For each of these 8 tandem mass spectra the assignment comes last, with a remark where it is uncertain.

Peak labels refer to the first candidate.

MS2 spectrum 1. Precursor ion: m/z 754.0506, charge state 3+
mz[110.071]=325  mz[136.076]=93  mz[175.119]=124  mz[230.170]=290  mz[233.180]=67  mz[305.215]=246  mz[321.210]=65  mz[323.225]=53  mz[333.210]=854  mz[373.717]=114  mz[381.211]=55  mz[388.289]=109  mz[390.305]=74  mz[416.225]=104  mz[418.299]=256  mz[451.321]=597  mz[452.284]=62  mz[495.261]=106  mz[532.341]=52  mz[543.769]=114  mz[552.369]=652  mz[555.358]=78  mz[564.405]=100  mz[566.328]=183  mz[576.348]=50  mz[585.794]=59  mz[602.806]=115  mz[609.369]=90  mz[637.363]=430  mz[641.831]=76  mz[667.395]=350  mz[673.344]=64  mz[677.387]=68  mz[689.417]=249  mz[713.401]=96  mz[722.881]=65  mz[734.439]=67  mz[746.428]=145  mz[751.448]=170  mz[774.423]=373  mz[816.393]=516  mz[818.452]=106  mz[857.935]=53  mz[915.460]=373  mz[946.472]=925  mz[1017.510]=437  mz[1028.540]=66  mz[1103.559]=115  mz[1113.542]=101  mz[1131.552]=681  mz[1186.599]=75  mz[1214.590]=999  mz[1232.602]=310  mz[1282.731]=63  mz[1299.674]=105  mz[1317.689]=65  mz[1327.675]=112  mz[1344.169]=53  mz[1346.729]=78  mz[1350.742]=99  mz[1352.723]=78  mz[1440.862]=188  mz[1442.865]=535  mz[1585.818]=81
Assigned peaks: 451.321 y1 +K[+304.2071], 552.369 y2 +T, 667.395 y3 +N[+0.9840], 816.393 y4 +C[+45.9877], 915.460 y5 +V, 1028.540 y6 +I, 452.284 b1 +[+304.2071]-F, 566.328 b2 +N, 637.363 b3 +A, 774.423 b4 +H, 416.225 b5^2 +G, 946.472 b6 +D, 1017.510 b7 +A, 1131.552 b8 +N, 1232.602 b9 +T, 673.344 b10^2 +I, 722.881 b11^2 +V, 1113.542 b8-H2O, 1214.590 b9-H2O, 1327.675 b10-H2O, 609.369 a3, 746.428 a4, 1103.559 a8, 110.071 H immonium, 305.215 cleaved tag
Interpretation: [+304.2071]-FNAHGDANTIVC[+45.9877]N[+0.9840]TK[+304.2071]
ID confidence: 90%

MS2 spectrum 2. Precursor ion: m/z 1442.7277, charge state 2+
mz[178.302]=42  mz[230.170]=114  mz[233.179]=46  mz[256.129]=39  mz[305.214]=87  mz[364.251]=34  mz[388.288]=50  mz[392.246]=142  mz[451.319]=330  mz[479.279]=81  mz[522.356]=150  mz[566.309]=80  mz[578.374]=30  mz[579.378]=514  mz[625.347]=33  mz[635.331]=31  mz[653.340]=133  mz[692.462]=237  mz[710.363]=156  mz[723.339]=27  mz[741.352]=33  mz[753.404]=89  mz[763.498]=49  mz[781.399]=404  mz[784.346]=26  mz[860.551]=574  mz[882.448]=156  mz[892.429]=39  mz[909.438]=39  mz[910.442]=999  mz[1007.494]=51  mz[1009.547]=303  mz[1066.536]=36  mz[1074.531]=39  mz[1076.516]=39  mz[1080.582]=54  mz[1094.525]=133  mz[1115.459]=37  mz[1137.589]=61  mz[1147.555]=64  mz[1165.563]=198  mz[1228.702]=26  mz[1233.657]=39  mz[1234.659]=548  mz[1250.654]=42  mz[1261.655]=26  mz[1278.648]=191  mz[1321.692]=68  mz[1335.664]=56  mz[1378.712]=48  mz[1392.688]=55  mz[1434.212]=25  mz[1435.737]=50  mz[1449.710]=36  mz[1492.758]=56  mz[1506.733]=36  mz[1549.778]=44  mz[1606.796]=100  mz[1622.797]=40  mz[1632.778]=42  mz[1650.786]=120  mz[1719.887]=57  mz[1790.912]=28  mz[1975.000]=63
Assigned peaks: 451.319 y1 +K[+304.2071], 522.356 y2 +A, 579.378 y3 +G, 692.462 y4 +L, 763.498 y5 +A, 860.551 y6 +P, 1009.547 y7 +C[+45.9877], 1080.582 y8 +A, 1234.659 y10 +PG, 1321.692 y11 +S, 1378.712 y12 +G, 1435.737 y13 +G, 1492.758 y14 +G, 1549.778 y15 +G, 1606.796 y16 +G, 1719.887 y17 +L, 1790.912 y18 +A, 1975.000 y20 +PS, 392.246 b1 +[+304.2071]-S, 479.279 b2 +S, 566.309 b3 +S, 653.340 b4 +S, 710.363 b5 +G, 781.399 b6 +A, 910.442 b7 +E, 1007.494 b8 +P, 1094.525 b9 +S, 1165.563 b10 +A, 1278.648 b11 +L, 1335.664 b12 +G, 1392.688 b13 +G, 1449.710 b14 +G, 1506.733 b15 +G, 1650.786 b17 +GS, 635.331 b4-H2O, 892.429 b7-H2O, 1076.516 b9-H2O, 1147.555 b10-H2O, 1632.778 b17-H2O, 364.251 a1, 625.347 a4, 753.404 a6, 882.448 a7, 1066.536 a9, 1250.654 a11, 1622.797 a17, 1434.212 precursor-NH3^2, 256.129 int PSA, 305.214 cleaved tag
Interpretation: [+304.2071]-SSSSGAEPSALGGGGGSPGAC[+45.9877]PALGAK[+304.2071]
ID confidence: 90%

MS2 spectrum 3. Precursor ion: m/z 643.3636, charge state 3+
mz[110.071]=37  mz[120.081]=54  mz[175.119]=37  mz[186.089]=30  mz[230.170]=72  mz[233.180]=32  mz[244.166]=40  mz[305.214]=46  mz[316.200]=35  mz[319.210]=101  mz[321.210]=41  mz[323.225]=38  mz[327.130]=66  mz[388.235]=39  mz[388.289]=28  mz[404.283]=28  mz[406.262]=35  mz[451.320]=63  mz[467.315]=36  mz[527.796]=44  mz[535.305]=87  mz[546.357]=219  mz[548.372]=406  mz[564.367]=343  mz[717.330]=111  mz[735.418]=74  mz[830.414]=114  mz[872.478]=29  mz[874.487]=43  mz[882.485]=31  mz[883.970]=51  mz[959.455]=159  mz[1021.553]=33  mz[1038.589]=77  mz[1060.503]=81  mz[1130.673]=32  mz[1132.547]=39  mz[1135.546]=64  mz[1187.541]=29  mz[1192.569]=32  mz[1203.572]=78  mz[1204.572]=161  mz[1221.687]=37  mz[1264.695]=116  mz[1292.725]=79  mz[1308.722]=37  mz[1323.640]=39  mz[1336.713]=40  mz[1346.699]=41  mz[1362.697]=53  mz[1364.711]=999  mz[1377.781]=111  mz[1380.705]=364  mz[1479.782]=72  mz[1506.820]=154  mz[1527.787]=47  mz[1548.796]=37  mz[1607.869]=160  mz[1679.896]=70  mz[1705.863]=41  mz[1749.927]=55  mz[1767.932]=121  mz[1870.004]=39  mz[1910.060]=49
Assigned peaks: 451.320 y1 +K[TMTpro], 564.367 y2 +P[Oxidation], 406.262 b1 +[TMTpro]-T, 535.305 b2 +E, 735.418 b4 +IS, 882.485 b5 +F, 1038.589 b6 +R, 1364.711 b9 +PND, 546.357 y2-H2O, 872.478 y5-H2O, 1021.553 b6-NH3, 1346.699 b9-H2O, 1336.713 a9, 327.130 int PND, 120.081 F immonium, 305.214 cleaved tag
Interpretation: [TMTpro]-TEISFRPNDP[Oxidation]K[TMTpro]
ID confidence: 40%
Other possibilities: [TMTpro]-TEISFRP[Oxidation]NDPK[TMTpro] (prob. 35%)

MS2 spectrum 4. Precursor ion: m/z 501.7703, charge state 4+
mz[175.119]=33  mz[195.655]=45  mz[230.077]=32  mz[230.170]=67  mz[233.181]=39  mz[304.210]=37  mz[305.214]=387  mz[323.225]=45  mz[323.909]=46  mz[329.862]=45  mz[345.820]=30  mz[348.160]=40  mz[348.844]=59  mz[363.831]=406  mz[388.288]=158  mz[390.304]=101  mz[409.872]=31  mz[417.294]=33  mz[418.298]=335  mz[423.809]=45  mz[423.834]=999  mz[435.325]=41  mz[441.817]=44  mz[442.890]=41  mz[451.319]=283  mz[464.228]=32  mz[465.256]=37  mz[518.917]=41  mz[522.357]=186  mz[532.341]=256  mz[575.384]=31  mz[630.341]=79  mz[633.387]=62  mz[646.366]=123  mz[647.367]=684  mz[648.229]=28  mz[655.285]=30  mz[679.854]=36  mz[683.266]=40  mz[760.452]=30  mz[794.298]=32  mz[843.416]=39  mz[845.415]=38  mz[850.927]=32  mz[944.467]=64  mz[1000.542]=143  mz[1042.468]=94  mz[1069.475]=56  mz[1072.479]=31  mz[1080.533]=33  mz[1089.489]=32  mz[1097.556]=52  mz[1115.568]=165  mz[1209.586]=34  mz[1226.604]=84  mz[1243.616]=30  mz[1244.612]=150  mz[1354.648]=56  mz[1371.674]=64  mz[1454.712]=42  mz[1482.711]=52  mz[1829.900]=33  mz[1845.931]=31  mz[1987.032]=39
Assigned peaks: no assignments
Interpretation: no confident match

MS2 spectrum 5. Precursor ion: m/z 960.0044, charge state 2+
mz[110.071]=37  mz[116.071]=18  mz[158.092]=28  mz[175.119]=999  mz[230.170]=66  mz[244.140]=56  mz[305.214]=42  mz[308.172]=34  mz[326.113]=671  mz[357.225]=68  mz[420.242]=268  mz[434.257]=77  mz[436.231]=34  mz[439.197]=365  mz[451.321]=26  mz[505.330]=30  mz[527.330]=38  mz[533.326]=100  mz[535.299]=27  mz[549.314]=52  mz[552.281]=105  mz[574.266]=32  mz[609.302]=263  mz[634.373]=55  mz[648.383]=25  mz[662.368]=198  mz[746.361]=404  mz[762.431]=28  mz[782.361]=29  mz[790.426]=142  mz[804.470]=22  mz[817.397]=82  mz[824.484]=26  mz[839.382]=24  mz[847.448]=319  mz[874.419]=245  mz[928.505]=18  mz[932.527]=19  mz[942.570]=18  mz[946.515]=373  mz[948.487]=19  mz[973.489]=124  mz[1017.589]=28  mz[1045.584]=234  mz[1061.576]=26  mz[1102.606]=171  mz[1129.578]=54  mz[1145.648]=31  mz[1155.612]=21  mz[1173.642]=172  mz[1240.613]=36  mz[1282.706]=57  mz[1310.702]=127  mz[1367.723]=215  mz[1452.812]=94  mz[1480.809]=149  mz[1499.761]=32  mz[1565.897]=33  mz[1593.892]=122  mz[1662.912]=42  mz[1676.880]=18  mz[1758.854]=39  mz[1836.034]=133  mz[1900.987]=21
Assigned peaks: 175.119 y1 +R, 326.113 y2 +C[+47.9847], 439.197 y3 +L, 552.281 y4 +L, 609.302 y5 +G, 746.361 y6 +H, 817.397 y7 +A, 874.419 y8 +G, 973.489 y9 +V, 1129.578 y11 +GV, 1499.761 y14 +LEQ, 420.242 b1 +[+304.2071]-D, 533.326 b2 +L, 662.368 b3 +E, 790.426 b4 +Q, 847.448 b5 +G, 946.515 b6 +V, 1045.584 b7 +V, 1102.606 b8 +G, 1173.642 b9 +A, 1310.702 b10 +H, 1367.723 b11 +G, 1480.809 b12 +L, 1593.892 b13 +L, 158.092 y1-NH3, 1240.613 y12-NH3, 928.505 b6-H2O, 505.330 a2, 634.373 a3, 762.431 a4, 1017.589 a7, 1145.648 a9, 1282.706 a10, 1452.812 a12, 1565.897 a13, 308.172 int HGL, 110.071 H immonium, 305.214 cleaved tag
Interpretation: [+304.2071]-DLEQGVVGAHGLLC[+47.9847]R
ID confidence: 40%

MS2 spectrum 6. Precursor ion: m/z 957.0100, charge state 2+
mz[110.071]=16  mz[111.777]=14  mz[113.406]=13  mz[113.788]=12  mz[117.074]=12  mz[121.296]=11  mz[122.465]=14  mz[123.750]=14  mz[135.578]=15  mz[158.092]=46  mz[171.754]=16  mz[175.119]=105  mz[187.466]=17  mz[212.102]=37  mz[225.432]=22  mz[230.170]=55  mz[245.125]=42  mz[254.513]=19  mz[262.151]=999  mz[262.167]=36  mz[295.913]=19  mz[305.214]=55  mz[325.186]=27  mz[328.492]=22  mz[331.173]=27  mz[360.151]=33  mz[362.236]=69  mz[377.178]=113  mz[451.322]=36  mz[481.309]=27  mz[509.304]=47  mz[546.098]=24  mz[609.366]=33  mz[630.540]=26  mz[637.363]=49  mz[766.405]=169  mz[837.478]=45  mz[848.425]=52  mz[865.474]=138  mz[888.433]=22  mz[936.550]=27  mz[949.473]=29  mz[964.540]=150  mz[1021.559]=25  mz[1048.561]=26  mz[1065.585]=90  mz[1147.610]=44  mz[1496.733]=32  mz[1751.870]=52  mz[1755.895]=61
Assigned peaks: 175.119 y1 +R, 262.151 y2 +S, 377.178 y3 +N[Deamidated], 848.425 y7, 949.473 y8 +T, 1147.610 y10 +VV, 362.236 b1 +[TMTpro]-G, 509.304 b2 +F, 637.363 b3 +Q, 766.405 b4 +E, 865.474 b5 +V, 964.540 b6 +V, 1065.585 b7 +T, 158.092 y1-NH3, 245.125 y2-NH3, 360.151 y3-NH3, 481.309 a2, 609.366 a3, 837.478 a5, 936.550 a6, 212.102 int PN, 325.186 int PNI, 305.214 cleaved tag
Interpretation: [TMTpro]-GFQEVVTPNIFN[Deamidated]SR
ID confidence: 99%
Backbone bonds with an ion: 10 of 13

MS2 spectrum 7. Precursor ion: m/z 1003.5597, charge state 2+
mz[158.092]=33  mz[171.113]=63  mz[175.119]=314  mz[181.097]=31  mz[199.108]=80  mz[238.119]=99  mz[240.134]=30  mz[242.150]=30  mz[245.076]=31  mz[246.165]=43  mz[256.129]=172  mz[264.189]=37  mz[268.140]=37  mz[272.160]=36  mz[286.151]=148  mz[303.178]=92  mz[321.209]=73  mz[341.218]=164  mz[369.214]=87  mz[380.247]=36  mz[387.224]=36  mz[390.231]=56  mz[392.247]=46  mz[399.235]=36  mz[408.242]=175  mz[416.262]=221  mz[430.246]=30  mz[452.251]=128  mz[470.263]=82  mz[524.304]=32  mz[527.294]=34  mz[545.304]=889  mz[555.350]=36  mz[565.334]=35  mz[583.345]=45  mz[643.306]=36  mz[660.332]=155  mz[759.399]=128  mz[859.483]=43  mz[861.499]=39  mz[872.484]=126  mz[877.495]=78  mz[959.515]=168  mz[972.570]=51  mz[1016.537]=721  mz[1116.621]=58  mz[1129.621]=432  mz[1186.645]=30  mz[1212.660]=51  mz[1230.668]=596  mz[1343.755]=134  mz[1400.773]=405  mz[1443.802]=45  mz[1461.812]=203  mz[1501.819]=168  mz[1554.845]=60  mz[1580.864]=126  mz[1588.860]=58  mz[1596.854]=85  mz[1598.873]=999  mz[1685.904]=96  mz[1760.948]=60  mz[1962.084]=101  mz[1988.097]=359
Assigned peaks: no assignments
Interpretation: unidentified

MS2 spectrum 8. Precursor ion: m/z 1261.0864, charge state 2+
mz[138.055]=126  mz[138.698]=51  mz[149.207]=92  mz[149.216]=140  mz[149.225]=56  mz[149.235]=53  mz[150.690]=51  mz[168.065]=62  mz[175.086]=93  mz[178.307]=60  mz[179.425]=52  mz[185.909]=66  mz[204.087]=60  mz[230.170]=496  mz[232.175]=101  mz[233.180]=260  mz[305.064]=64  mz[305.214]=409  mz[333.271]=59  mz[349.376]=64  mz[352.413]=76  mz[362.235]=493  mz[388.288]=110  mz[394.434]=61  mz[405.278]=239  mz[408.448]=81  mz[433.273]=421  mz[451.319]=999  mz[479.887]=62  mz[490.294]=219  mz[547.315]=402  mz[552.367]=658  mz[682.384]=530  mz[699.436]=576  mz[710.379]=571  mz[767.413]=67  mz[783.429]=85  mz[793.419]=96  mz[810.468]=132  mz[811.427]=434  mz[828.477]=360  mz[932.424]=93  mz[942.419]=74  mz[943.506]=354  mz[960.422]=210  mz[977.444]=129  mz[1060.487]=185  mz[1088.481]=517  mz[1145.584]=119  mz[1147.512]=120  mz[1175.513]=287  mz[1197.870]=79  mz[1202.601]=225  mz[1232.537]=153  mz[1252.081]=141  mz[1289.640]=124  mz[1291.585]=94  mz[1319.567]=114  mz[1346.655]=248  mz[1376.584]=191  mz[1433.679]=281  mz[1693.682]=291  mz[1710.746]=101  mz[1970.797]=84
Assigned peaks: 451.319 y1 +K[+304.2071], 552.367 y2 +T, 699.436 y3 +F, 828.477 y4 +E, 943.506 y5 +D, 1145.584 y6 +W[+15.9949], 1202.601 y7 +G, 1289.640 y8 +S, 1346.655 y9 +G, 1433.679 y10 +S, 1710.746 y12 +C[+45.9877]Q, 362.235 b1 +[+304.2071]-G, 433.273 b2 +A, 490.294 b3 +G, 547.315 b4 +G, 710.379 b5 +Y, 811.427 b6 +T, 960.422 b7 +C[+45.9877], 1088.481 b8 +Q, 1175.513 b9 +S, 1232.537 b10 +G, 1319.567 b11 +S, 1376.584 b12 +G, 1693.682 b14 +W[+15.9949]D, 810.468 y4-H2O, 793.419 b6-H2O, 942.419 b7-H2O, 405.278 a2, 682.384 a5, 783.429 a6, 932.424 a7, 1060.487 a8, 1147.512 a9, 1252.081 precursor-H2O^2, 305.214 cleaved tag
Interpretation: [+304.2071]-GAGGYTC[+45.9877]QSGSGW[+15.9949]DEFTK[+304.2071]
ID confidence: 40%

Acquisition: The sample analysed here came from Mus musculus. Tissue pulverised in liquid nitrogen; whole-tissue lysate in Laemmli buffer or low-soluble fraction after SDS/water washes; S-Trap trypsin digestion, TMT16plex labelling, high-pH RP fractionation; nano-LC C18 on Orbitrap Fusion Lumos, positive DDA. The protease used was trypsin. The spectra were recorded on Orbitrap Fusion Lumos.